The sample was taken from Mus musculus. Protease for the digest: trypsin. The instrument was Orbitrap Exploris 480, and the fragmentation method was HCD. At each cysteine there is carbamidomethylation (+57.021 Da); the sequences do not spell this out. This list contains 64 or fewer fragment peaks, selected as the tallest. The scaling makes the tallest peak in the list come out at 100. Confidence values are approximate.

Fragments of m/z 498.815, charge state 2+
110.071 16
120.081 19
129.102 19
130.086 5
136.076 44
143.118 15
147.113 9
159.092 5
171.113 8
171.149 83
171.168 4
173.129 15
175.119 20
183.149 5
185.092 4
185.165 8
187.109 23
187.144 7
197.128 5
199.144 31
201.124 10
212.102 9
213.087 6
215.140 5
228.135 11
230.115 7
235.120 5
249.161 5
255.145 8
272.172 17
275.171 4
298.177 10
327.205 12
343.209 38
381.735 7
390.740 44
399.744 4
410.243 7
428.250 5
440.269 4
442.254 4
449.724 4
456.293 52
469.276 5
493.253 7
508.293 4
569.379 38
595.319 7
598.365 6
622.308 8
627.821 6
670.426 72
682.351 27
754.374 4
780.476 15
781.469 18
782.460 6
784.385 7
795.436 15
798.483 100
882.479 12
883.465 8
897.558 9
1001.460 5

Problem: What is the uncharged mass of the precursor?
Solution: Computed: 995.615 Da. Method: (m/z − 1.00728) × 2.

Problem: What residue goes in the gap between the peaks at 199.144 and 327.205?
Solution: Gap 128.061: glutamine (Q), residue mass 128.059.

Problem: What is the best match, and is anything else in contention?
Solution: VVQTLLAPR (99%)

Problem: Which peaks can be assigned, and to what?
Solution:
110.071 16 unassigned
120.081 19 unassigned
129.102 19 unassigned
130.086 5 unassigned
136.076 44 unassigned
143.118 15 unassigned
147.113 9 unassigned
159.092 5 unassigned
171.113 8 unassigned
171.149 83 a2
171.168 4 unassigned
173.129 15 unassigned
175.119 20 y1
183.149 5 unassigned
185.092 4 unassigned
185.165 8 unassigned
187.109 23 unassigned
187.144 7 int. TL-CO
197.128 5 int. TL-H2O
199.144 31 b2
201.124 10 unassigned
212.102 9 int. QT-H2O
213.087 6 unassigned
215.140 5 int. TL
228.135 11 int. VQ
230.115 7 int. QT
235.120 5 unassigned
249.161 5 unassigned
255.145 8 y2-NH3
272.172 17 y2
275.171 4 unassigned
298.177 10 unassigned
327.205 12 b3
343.209 38 y3
381.735 7 unassigned
390.740 44 y7-H2O^2+
399.744 4 y7^2+
410.243 7 b4-H2O
428.250 5 b4
440.269 4 unassigned
442.254 4 unassigned
449.724 4 unassigned
456.293 52 y4
469.276 5 unassigned
493.253 7 unassigned
508.293 4 unassigned
569.379 38 y5
595.319 7 unassigned
598.365 6 unassigned
622.308 8 unassigned
627.821 6 unassigned
670.426 72 y6
682.351 27 unassigned
754.374 4 unassigned
780.476 15 y7-H2O
781.469 18 unassigned
782.460 6 unassigned
784.385 7 unassigned
795.436 15 unassigned
798.483 100 y7
882.479 12 unassigned
883.465 8 unassigned
897.558 9 y8
1001.460 5 unassigned

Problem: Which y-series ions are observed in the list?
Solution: y1, y2, y3, y4, y5, y6, y7 and y8.

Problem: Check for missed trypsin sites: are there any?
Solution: No, none.

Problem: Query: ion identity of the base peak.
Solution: Ion: y7. m/z: 798.483. Corresponds to the last 7 residues (QTLLAPR), charge 1+.

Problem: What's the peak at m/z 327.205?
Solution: m/z 327.205: b3, the first 3 residues (VVQ), charge 1+.